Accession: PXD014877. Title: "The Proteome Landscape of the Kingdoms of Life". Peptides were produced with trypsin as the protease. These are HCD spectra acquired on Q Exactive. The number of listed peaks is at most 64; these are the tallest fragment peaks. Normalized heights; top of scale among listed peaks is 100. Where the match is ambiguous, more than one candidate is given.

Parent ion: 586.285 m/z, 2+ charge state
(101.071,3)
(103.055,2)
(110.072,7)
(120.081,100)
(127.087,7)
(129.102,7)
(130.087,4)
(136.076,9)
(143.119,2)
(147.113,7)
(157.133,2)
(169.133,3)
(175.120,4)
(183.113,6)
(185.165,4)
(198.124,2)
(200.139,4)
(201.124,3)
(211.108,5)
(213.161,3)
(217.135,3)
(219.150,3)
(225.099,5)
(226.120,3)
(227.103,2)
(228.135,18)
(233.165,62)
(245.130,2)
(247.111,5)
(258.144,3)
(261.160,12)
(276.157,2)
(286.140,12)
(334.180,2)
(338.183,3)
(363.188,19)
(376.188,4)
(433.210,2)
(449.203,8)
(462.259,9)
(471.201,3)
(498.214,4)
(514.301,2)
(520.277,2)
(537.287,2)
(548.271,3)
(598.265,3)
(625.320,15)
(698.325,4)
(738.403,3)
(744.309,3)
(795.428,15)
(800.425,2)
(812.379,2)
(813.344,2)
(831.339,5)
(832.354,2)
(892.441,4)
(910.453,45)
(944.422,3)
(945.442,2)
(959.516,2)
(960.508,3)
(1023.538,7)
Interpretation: LNLSC(cam)IHSPM
ID confidence: moderate
Alternative assignments: none found
Annotation:
- 247.111: y(2)
- 471.201: y(4)
- 744.309: y(6)
- 831.339: y(7)
- 944.422: y(8)
- 228.135: b(2)
- 813.344: y(7)-H2O
- 211.108: b(2)-NH3
- 200.139: a(2)
- 110.072: imm(H)